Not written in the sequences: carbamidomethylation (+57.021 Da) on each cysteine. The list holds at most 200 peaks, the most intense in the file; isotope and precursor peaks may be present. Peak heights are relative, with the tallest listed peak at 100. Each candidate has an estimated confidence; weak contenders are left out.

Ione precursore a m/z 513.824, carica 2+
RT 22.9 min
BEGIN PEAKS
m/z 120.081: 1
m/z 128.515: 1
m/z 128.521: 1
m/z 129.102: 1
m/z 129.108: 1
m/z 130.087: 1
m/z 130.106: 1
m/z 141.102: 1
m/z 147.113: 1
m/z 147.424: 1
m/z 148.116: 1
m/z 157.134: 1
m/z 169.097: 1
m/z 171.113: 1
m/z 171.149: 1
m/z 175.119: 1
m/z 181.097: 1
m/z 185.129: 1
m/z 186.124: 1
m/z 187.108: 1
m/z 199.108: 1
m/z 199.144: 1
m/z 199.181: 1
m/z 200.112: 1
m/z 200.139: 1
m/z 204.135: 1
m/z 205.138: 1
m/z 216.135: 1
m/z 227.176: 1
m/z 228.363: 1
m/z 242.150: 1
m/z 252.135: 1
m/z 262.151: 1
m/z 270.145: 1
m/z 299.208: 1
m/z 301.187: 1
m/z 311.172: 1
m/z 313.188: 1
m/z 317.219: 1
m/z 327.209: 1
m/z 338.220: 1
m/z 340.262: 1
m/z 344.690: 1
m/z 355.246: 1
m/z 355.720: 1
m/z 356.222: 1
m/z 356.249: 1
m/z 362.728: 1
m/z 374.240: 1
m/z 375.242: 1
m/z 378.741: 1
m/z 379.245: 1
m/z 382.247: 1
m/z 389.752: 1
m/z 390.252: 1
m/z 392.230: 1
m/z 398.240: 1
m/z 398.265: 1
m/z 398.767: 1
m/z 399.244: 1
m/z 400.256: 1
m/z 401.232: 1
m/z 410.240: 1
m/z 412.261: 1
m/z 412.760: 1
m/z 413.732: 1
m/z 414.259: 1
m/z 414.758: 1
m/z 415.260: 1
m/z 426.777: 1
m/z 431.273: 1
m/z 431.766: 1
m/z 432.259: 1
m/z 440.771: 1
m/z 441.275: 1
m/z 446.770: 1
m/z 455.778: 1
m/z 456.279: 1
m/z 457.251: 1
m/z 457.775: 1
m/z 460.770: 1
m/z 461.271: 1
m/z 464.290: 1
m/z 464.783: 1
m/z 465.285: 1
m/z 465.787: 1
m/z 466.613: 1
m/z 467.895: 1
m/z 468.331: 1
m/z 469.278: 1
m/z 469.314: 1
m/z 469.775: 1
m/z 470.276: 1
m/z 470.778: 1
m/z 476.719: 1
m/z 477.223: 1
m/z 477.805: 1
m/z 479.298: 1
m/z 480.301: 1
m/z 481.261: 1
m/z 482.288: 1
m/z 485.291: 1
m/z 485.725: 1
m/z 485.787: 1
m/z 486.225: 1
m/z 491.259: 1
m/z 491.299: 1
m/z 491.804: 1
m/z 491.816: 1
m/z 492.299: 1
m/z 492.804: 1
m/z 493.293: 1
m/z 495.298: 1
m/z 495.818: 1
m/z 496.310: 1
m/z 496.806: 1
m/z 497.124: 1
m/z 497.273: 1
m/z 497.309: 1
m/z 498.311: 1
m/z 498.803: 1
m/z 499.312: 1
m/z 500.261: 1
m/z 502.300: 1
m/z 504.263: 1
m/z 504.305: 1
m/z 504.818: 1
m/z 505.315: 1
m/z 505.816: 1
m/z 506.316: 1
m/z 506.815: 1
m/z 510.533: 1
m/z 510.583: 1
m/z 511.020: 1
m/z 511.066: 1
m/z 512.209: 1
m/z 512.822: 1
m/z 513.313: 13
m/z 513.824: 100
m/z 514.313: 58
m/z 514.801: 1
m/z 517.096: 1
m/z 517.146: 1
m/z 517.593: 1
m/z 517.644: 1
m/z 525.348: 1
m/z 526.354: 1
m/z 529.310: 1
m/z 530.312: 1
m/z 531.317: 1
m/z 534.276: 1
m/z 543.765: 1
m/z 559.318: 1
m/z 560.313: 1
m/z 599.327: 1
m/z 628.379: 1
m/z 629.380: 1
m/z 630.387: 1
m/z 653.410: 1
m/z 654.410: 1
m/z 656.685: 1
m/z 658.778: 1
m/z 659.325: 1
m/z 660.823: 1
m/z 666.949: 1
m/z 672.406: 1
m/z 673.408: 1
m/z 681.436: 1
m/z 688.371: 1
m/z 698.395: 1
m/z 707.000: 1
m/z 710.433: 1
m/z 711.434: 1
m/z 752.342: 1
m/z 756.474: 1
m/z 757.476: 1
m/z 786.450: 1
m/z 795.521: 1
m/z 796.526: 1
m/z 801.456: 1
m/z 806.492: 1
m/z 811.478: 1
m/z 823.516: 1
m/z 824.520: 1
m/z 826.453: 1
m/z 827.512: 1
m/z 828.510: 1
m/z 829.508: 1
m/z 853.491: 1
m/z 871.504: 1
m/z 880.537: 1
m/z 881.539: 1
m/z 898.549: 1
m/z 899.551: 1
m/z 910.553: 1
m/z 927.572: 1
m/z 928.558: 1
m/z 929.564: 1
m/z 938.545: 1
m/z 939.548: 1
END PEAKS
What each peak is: 129.102 is y1-H2O, 130.087 is y1-NH3, 130.106 is y1-H2O M+1, 147.113 is y1, 148.116 is y1 M+1, 171.113 is internal LG, 171.149 is a2, 186.124 is y2-H2O, 187.108 is y2-NH3, 199.144 is b2, 204.135 is y2, 205.138 is y2 M+1, 299.208 is y3-H2O, 317.219 is y3, 327.209 is b6^2+, 338.220 is b3-NH3, 355.246 is b3, 355.720 is b7^2+, 356.222 is b7^2+ M+1, 356.249 is b3 M+1, 374.240 is y4, 375.242 is y4 M+1, 412.261 is b8^2+, 412.760 is b8^2+ M+1, 431.766 is b9-H2O^2+, 432.259 is b9-NH3^2+, 440.771 is b9^2+, 441.275 is b9^2+ M+1, 455.778 is y9-NH3^2+, 456.279 is y9-NH3^2+ M+1, 464.290 is y9^2+, 468.331 is b4, 502.300 is y5, 504.818 is precursor-H2O^2+, 505.315 is precursor-H2O^2+ M+1, 505.816 is precursor-H2O^2+ M+2, 506.316 is precursor-H2O^2+ M+3, 513.824 is precursor^2+, 525.348 is b5, 526.354 is b5 M+1, 559.318 is y6, 653.410 is b6, 654.410 is b6 M+1, 672.406 is y7, 673.408 is y7 M+1, 710.433 is b7, 711.434 is b7 M+1, 795.521 is a8, 796.526 is a8 M+1, 806.492 is b8-NH3, 811.478 is y8-NH3, 823.516 is b8, 824.520 is b8 M+1, 828.510 is y8, 829.508 is y8 M+1, 880.537 is b9, 881.539 is b9 M+1, 910.553 is y9-NH3, 927.572 is y9
Match: VVRLGQGIGK (0.99)
Share of listed intensity explained: 57%
Precursor neutral mass: 1025.633 Da
Order taken from the database: none

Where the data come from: Conditions of this sample: run type: standard. Dissociation method: HCD. Material: synthetic peptides.